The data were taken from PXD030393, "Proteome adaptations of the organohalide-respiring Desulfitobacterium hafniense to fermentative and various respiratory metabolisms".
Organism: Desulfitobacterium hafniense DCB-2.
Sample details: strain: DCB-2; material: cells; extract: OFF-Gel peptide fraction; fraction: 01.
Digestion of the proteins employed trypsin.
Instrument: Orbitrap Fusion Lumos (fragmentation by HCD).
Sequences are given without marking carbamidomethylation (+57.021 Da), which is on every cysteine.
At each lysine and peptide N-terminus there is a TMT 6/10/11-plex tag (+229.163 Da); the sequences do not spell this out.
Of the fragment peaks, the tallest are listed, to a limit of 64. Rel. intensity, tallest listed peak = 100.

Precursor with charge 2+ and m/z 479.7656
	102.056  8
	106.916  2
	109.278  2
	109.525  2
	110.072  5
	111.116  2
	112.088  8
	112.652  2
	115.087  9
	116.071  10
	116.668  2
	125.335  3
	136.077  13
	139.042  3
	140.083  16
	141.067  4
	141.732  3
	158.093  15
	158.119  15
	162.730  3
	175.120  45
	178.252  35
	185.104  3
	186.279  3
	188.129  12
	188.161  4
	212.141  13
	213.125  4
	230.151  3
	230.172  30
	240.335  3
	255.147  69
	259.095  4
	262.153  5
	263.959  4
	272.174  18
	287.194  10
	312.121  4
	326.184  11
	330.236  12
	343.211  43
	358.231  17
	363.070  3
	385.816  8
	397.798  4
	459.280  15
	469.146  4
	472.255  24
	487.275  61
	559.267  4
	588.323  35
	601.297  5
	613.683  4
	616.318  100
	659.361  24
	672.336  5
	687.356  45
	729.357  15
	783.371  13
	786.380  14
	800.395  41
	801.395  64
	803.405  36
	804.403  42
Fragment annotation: {"y1": 175.120, "y2": 272.174, "y3": 343.211, "y4": 472.255, "y5": 601.297, "y6": 672.336, "b1": 287.194, "b2": 358.231, "b3": 487.275, "b4": 616.318, "b5": 687.356, "y1-NH3": 158.093, "y2-NH3": 255.147, "y3-NH3": 326.184, "a2": 330.236, "a3": 459.280, "a4": 588.323, "a5": 659.361, "int EE": 259.095, "imm. E": 102.056, "imm. R-NH3": 112.088, "cleaved tag": 230.172}
Best match: GAEEAPR - confident
Elemental formula: C37[13C]4H68N11[15N]O14
Calculated monoisotopic mass: 957.5082 Da
Error: +8.8 ppm
Share of listed intensity explained: 58%
Bonds covered: 6 of 6
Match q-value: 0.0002
Protein match: DNA polymerase III subunit delta (Dhaf_4316, B8FUQ1)
Precursor neutral mass: 957.517 Da